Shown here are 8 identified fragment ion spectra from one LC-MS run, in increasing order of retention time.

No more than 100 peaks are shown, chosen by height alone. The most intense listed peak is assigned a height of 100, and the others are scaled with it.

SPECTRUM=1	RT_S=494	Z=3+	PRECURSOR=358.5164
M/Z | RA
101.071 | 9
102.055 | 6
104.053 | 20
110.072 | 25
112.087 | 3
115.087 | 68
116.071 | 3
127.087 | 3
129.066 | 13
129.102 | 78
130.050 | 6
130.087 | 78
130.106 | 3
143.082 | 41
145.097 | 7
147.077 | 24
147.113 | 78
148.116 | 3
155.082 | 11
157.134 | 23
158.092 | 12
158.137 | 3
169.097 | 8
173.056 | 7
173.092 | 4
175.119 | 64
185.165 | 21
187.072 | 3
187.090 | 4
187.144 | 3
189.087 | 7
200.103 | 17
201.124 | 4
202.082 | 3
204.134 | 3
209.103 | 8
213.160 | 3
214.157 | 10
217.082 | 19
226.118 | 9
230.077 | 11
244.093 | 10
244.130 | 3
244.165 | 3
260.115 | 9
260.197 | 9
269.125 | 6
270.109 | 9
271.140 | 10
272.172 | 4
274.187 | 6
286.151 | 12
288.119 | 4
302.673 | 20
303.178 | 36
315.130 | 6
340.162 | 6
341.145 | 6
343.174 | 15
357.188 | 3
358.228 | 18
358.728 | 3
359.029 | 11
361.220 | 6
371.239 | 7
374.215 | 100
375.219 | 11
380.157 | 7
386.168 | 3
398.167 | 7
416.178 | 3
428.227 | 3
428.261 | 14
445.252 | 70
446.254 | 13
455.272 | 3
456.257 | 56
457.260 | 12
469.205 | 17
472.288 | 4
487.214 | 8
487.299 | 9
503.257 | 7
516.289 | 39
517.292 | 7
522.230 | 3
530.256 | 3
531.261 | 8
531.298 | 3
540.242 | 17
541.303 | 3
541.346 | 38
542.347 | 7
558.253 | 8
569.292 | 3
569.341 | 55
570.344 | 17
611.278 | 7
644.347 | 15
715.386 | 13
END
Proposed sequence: AATDAGAAAAQR
Chance of being right: 0.99
What each peak is: y3+ at 374.215 | y4+ at 445.252 | a2+ at 115.087 | y1+ at 175.119 | b2+ at 143.082 | y5+ at 516.289 | y2+ at 303.178 | int(AGA) at 200.103 | b6-H2O+ at 469.205 | b7-H2O+ at 540.242 | y7+ at 644.347 | y4+ iso1 at 446.254 | y8+ at 715.386 | y1-NH3+ at 158.092 | y2-NH3+ at 286.151 | y3+ iso1 at 375.219 | int(DAG) at 244.093 | int(AAQ) at 271.140 | b3-H2O+ at 226.118 | Imm-Q at 101.071 | int(ATD-H2O) at 270.109 | b6+ at 487.214 | b7+ at 558.253 | b8-H2O+ at 611.278 | y5+ iso1 at 517.292 | b4-H2O+ at 341.145 | int(DAGA) at 315.130 | int(ATD) at 288.119 | b3+ at 244.130 | a7+ at 530.256 | y4-NH3+ at 428.227 | Imm-R-NH3 at 112.087

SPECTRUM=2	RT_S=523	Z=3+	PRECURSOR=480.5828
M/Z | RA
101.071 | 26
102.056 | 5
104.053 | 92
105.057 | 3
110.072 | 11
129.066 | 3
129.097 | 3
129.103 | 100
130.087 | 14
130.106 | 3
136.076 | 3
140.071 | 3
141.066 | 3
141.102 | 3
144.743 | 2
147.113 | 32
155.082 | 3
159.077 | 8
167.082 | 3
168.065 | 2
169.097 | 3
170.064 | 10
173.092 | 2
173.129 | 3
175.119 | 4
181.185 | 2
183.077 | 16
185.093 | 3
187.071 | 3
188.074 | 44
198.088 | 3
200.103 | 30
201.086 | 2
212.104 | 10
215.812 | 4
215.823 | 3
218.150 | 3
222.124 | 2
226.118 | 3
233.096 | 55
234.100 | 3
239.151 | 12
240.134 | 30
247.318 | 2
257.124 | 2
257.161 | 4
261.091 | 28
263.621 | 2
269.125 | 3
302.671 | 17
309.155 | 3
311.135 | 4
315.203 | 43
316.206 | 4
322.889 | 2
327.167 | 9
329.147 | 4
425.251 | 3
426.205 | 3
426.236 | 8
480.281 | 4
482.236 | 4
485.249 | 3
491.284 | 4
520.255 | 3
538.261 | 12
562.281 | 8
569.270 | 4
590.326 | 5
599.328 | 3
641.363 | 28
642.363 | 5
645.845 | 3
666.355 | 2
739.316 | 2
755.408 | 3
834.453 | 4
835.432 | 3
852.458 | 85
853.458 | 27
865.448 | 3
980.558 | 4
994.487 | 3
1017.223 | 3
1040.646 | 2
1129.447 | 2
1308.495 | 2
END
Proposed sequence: MEAQKPNPTQPAK
Chance of being right: 0.99
What each peak is: y1-H2O+ at 129.103 | Imm-M at 104.053 | y8+ at 852.458 | a2+ at 233.096 | y3+ at 315.203 | y1+ at 147.113 | int(AQ) at 200.103 | y6+ at 641.363 | b2+ at 261.091 | y8+ iso1 at 853.458 | Imm-Q at 101.071 | int(EA-H2O) at 183.077 | y1-NH3+ at 130.087 | int(PNPTQ) at 538.261 | int(PN) at 212.104 | int(PTQ) at 327.167 | y4-NH3+ at 426.236 | y6+ iso1 at 642.363 | y11++ at 590.326 | Imm-E at 102.056 | int(QK) at 257.161 | int(EAQ-H2O) at 311.135 | int(EAQ) at 329.147 | y8-H2O+ at 834.453 | y3+ iso1 at 316.206 | y9+ at 980.558 | int(PA) at 169.097 | y7+ at 755.408 | int(QP) at 226.118 | int(PNP) at 309.155 | y2+ at 218.150 | int(PA-CO) at 141.102 | y12-H2O++ at 645.845 | a2+ iso1 at 234.100 | y8-NH3+ at 835.432 | y1-H2O+ iso1 at 130.106 | y4-H2O+ at 425.251 | Imm-M iso1 at 105.057 | int(EA-CO) at 173.092 | int(EA) at 201.086

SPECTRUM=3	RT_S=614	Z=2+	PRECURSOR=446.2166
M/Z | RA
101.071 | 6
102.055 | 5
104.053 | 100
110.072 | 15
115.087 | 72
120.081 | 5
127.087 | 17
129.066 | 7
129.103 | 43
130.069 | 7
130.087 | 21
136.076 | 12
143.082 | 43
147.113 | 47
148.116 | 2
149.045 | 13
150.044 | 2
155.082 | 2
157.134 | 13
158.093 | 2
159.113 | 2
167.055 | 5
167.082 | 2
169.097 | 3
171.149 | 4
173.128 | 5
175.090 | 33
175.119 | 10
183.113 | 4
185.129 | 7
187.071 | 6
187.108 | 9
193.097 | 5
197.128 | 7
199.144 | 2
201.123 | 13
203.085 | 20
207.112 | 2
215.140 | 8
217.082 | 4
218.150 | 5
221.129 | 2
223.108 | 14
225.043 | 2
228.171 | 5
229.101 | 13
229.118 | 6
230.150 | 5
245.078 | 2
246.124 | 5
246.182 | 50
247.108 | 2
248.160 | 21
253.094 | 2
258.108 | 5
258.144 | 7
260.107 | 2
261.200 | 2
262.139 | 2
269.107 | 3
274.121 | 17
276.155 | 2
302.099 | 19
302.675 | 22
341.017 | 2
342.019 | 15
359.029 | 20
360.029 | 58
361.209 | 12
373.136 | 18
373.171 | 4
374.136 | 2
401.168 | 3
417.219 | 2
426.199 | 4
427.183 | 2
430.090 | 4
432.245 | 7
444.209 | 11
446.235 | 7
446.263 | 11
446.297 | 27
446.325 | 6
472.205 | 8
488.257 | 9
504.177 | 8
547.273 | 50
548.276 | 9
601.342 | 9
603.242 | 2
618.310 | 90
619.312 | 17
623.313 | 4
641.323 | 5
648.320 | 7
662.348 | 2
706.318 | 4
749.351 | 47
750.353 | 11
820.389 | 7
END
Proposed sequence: AAMAGEDVK
Chance of being right: 0.99
What each peak is: Imm-M at 104.053 | y6+ at 618.310 | a2+ at 115.087 | y2+ at 246.182 | y5+ at 547.273 | y1+ at 147.113 | y7+ at 749.351 | y1-H2O+ at 129.103 | b2+ at 143.082 | int(AM-CO) at 175.090 | y1-NH3+ at 130.087 | int(AM) at 203.085 | int(GED) at 302.099 | int(AGED) at 373.136 | y6+ iso1 at 619.312 | b3+ at 274.121 | y3+ at 361.209 | y7+ iso1 at 750.353 | y5+ iso1 at 548.276 | int(AG) at 129.066 | y8+ at 820.389 | int(GE) at 187.071 | int(AG-CO) at 101.071 | Imm-E at 102.055 | y2-H2O+ at 228.171 | int(AGE) at 258.108 | int(ED-CO) at 217.082 | int(GEDV) at 401.168 | int(MAG) at 260.107 | int(AGED) iso1 at 374.136 | y1+ iso1 at 148.116 | int(ED) at 245.078

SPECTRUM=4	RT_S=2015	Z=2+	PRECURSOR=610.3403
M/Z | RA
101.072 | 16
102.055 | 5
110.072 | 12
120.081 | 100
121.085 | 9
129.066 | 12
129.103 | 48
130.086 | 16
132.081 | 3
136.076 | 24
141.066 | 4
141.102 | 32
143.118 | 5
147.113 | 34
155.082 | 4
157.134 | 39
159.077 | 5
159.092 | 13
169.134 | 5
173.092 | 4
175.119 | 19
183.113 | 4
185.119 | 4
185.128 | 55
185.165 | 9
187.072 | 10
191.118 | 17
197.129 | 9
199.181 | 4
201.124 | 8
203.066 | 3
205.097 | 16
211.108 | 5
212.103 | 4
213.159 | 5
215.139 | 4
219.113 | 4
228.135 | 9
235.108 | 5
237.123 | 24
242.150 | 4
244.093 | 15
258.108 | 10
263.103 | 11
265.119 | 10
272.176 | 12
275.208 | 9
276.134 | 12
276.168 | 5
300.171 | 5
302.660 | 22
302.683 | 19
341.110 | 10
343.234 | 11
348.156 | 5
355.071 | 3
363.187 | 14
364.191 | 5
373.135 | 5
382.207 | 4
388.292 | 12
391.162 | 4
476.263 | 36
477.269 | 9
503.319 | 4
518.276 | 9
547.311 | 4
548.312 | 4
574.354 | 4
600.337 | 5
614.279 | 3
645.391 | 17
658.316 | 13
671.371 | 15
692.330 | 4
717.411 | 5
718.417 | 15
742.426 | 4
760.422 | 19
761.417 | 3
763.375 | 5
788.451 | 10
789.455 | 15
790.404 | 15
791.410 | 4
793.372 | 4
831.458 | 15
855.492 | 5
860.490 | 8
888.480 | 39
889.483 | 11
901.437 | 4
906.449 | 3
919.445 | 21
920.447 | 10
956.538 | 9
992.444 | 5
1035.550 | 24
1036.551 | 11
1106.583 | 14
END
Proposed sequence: IAFGADAADIKK
Chance of being right: 0.99
What each peak is: Imm-F at 120.081 | b2+ at 185.128 | y1-H2O+ at 129.103 | y9+ at 888.480 | a2+ at 157.134 | y1+ at 147.113 | y10+ at 1035.550 | y7+ at 760.422 | y6+ at 645.391 | y1-NH3+ at 130.086 | y8+ at 831.458 | y11+ at 1106.583 | y3+ at 388.292 | int(AFG) at 276.134 | y9+ iso1 at 889.483 | y10+ iso1 at 1036.551 | int(ADA) at 258.108 | y10++ at 518.276 | y2+ at 275.208 | Imm-F iso1 at 121.085 | int(DAAD) at 373.135 | y4+ at 503.319 | int(FGAD) at 391.162 | y5+ at 574.354
Apparently also in the isolation window: AGDDAAGLAISEK, 2+, precursor 609.31. Ions: b2+ at 129.066 | b3+ at 244.093 | y3+ at 363.187 | y5+ at 547.311 | y7+ at 717.411 | y8+ at 788.451

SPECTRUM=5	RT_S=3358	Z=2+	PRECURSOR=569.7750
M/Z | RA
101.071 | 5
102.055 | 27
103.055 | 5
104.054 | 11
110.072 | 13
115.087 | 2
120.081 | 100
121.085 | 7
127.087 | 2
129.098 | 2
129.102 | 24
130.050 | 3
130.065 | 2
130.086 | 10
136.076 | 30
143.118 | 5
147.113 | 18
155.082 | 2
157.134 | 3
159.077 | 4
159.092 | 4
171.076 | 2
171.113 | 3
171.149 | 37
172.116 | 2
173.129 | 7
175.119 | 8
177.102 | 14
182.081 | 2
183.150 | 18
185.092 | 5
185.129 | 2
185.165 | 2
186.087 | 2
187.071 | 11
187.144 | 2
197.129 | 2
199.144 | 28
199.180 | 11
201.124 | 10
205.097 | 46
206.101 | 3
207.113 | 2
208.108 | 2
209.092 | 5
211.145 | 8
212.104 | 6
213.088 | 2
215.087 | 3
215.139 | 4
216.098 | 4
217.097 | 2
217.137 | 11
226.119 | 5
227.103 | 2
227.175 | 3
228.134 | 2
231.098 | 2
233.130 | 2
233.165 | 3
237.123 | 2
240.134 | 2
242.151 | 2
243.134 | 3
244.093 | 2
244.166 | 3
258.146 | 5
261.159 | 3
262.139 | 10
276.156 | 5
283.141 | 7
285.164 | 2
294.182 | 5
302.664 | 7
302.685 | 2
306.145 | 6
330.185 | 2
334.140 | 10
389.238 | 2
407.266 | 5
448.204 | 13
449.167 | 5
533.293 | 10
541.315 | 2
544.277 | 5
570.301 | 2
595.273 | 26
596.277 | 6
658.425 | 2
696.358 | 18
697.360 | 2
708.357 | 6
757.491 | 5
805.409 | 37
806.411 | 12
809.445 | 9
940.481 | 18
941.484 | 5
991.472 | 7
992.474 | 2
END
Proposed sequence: FGEPIFGEDK
Chance of being right: 0.99
What each peak is: Imm-F at 120.081 | b2+ at 205.097 | y7+ at 805.409 | Imm-E at 102.055 | y5+ at 595.273 | y1-H2O+ at 129.102 | y1+ at 147.113 | a2+ at 177.102 | y4+ at 448.204 | y7+ iso1 at 806.411 | b3+ at 334.140 | y2+ at 262.139 | y1-NH3+ at 130.086 | y9+ at 991.472 | Imm-F iso1 at 121.085 | a3+ at 306.145 | y6+ at 708.357 | y5+ iso1 at 596.277 | int(FGED) at 449.167 | b5+ at 544.277 | b2+ iso1 at 206.101 | y9+ iso1 at 992.474

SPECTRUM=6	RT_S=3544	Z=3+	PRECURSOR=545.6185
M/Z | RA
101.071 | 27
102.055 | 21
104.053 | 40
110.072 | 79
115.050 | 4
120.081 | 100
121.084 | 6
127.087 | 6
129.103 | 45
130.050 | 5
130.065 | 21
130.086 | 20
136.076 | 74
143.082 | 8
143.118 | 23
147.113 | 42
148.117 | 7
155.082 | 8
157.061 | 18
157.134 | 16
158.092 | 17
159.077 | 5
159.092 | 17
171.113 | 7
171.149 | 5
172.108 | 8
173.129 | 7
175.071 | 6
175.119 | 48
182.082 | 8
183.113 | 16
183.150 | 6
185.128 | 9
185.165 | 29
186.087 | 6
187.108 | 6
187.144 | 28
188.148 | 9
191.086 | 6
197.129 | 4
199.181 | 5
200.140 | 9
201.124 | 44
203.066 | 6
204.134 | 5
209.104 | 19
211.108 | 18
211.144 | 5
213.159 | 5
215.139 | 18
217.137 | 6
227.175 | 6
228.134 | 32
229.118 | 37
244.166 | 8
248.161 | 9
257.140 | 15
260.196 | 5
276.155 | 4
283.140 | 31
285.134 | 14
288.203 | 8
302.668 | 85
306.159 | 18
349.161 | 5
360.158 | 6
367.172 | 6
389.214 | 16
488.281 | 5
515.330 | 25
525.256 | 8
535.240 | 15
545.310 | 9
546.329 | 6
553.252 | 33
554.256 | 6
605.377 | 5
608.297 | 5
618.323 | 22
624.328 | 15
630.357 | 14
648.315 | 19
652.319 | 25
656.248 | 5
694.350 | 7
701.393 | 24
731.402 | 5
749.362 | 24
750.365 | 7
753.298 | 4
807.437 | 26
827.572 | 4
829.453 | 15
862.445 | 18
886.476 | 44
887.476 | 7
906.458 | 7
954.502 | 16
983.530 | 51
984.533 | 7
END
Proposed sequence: HAGTWVPGQADNLLR
Chance of being right: 0.99
What each peak is: Imm-H at 110.072 | y9+ at 983.530 | y1+ at 175.119 | y8+ at 886.476 | b5+ at 553.252 | int(PGQ) at 283.140 | Imm-Q at 101.071 | b6+ at 652.319 | y4+ at 515.330 | y6+ at 701.393 | b2+ at 209.104 | y1-NH3+ at 158.092 | Imm-W at 159.092 | y7+ at 829.453 | b5-H2O+ at 535.240 | a6+ at 624.328 | y5+ at 630.357 | a5+ at 525.256 | y2+ at 288.203 | y8+ iso1 at 887.476 | y9+ iso1 at 984.533 | b4+ at 367.172 | b5+ iso1 at 554.256 | b4-H2O+ at 349.161

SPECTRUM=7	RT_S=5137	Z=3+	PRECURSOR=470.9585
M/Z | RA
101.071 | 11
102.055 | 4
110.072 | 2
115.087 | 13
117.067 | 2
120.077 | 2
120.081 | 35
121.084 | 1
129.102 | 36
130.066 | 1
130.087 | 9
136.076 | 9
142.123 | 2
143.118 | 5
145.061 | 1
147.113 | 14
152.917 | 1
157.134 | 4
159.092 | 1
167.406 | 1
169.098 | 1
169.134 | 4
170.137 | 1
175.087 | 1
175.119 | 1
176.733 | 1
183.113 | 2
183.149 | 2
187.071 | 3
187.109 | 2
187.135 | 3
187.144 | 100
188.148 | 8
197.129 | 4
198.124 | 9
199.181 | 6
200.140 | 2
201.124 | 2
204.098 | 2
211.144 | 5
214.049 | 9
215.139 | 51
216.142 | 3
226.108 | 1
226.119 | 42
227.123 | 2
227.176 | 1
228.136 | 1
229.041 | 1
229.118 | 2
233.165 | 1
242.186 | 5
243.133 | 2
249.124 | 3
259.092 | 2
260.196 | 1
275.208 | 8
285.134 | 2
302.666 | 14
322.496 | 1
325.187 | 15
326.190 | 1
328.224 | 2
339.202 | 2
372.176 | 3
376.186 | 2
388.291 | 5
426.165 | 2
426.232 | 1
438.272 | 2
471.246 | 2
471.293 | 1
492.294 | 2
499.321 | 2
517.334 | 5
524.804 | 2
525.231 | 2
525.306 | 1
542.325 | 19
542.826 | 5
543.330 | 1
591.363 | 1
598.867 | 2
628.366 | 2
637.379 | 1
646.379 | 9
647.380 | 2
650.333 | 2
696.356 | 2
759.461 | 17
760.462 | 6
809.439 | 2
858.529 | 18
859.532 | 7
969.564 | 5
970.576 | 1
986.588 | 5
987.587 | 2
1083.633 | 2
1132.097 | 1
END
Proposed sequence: TLIPQVIEELKK
Chance of being right: 0.99
What each peak is: a2+ at 187.144 | b2+ at 215.139 | int(PQ) at 226.119 | y1-H2O+ at 129.102 | y9++ at 542.325 | y7+ at 858.529 | y6+ at 759.461 | int(PQV) at 325.187 | y1+ at 147.113 | Imm-Q at 101.071 | y5+ at 646.379 | int(PQ-CO) at 198.124 | y1-NH3+ at 130.087 | y2+ at 275.208 | a2+ iso1 at 188.148 | y7+ iso1 at 859.532 | int(LI-CO) at 199.181 | y6+ iso1 at 760.462 | y3+ at 388.291 | y8+ at 986.588 | y4+ at 517.334 | y9++ iso1 at 542.826 | int(IP) at 211.144 | int(LK) at 242.186 | y8-NH3+ at 969.564 | b2-H2O+ at 197.129 | Imm-E at 102.055 | int(IEE) at 372.176 | b2+ iso1 at 216.142 | y8+ iso1 at 987.587 | int(EE) at 259.092 | int(IP-CO) at 183.149 | int(PQVIEE) at 696.356 | y9+ at 1083.633 | int(IE) at 243.133 | int(IPQV) at 438.272 | int(VIEE) at 471.246 | y5-H2O+ at 628.366 | int(PQ) iso1 at 227.123 | y10++ at 598.867 | y5+ iso1 at 647.380 | int(IPQ) at 339.202 | b3+ at 328.224 | int(QV-CO) at 200.140 | y4-H2O+ at 499.321 | int(QV) at 228.136 | y9++ iso2 at 543.330 | int(PQV) iso1 at 326.190 | int(LI) at 227.176

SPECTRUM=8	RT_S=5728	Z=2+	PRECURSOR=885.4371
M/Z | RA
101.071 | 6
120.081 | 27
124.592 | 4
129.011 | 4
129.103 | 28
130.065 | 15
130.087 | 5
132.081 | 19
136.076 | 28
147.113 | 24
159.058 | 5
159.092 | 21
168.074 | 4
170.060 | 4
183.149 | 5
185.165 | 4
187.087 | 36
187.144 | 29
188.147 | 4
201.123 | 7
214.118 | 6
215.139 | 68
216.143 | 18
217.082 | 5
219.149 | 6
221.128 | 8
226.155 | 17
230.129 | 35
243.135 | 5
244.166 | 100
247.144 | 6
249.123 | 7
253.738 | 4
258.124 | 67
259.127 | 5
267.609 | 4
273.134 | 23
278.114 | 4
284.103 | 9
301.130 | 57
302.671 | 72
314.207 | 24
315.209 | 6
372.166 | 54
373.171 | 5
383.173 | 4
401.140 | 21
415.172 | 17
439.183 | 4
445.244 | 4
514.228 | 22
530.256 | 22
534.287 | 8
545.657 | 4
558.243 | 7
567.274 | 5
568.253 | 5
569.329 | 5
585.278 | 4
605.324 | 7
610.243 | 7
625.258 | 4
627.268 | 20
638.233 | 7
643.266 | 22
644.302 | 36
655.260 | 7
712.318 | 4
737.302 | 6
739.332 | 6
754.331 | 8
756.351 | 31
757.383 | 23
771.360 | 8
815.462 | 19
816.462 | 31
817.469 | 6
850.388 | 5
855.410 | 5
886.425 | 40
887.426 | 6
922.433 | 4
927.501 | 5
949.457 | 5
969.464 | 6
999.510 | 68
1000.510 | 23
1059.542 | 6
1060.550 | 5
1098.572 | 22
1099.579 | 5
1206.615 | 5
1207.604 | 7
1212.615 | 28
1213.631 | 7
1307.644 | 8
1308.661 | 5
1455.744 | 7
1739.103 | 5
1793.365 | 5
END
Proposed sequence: AWNWNVIEINGNDPK
Chance of being right: 0.99
What each peak is: y2+ at 244.166 | y9+ at 999.510 | b2+ at 258.124 | b3+ at 372.166 | y6+ at 644.302 | a2+ at 230.129 | y1-H2O+ at 129.103 | y11+ at 1212.615 | y1+ at 147.113 | y7+ at 757.383 | y9+ iso1 at 1000.510 | y5+ at 530.256 | y10+ at 1098.572 | Imm-W at 159.092 | int(NGND) at 401.140 | y6-NH3+ at 627.268 | int(NWN) at 415.172 | y2-H2O+ at 226.155 | b6-NH3+ at 754.331 | b6+ at 771.360 | b5-NH3+ at 655.260 | b4+ at 558.243 | y10+ iso1 at 1099.579 | b2+ iso1 at 259.127 | y1-NH3+ at 130.087 | b3+ iso1 at 373.171

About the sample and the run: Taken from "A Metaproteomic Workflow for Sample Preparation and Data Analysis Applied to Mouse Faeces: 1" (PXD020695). Faecal microbial cells extracted in phosphate/Tween buffer, SDS lysis with bead beating, acetone/methanol precipitation, LysC/trypsin digestion, C18 StageTips; EASY-nLC 1200 with 20 cm C18 column, 113 min gradient, Q Exactive HF top-12 DDA with HCD. Experimental condition: organism: mouse gut metagenome; material: faeces. Digestion: trypsin. Fragment spectra were generated by HCD and measured on Q Exactive HF.